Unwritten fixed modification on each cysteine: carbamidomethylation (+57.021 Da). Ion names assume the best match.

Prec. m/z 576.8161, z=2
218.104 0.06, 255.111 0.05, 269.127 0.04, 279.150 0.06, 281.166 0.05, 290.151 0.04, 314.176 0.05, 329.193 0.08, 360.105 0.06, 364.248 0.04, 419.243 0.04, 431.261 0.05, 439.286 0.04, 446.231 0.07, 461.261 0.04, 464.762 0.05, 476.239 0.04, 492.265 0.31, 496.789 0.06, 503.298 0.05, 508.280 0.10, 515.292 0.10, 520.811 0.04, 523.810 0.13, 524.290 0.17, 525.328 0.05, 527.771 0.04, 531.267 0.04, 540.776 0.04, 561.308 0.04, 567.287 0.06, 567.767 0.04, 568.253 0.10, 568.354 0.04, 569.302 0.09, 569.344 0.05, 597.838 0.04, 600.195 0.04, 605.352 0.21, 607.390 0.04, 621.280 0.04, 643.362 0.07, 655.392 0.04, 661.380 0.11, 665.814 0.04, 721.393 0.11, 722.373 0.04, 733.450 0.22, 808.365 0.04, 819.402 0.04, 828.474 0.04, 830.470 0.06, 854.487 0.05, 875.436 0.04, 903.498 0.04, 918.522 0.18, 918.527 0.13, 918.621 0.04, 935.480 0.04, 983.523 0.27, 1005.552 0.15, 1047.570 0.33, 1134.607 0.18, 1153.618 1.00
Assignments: 329.193 [y3] | 431.261 [y7++] | 461.261 [b8++] | 492.265 [y4] | 531.267 [b5-NH3] | 605.352 [y5] | 643.362 [b6-H2O] | 661.380 [b6] | 733.450 [y6] | 903.498 [b8-H2O] | 918.522 [y8] | 1005.552 [y9]
Rank 1: FSGQKIYPGR (0.99)
Error: +7.7 ppm
Cleavages seen: 8 of 9
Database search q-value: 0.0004
Precursor neutral mass: 1151.618 Da

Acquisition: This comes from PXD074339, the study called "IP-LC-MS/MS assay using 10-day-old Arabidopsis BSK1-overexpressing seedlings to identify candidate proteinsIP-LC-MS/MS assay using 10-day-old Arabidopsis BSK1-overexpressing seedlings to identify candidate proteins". Sample from Arabidopsis thaliana. Sample conditions: material: seedlings; time: 10 days; extract: anti-GFP immunoprecipitation. Digestion: trypsin. Acquired on timsTOF Pro with CID.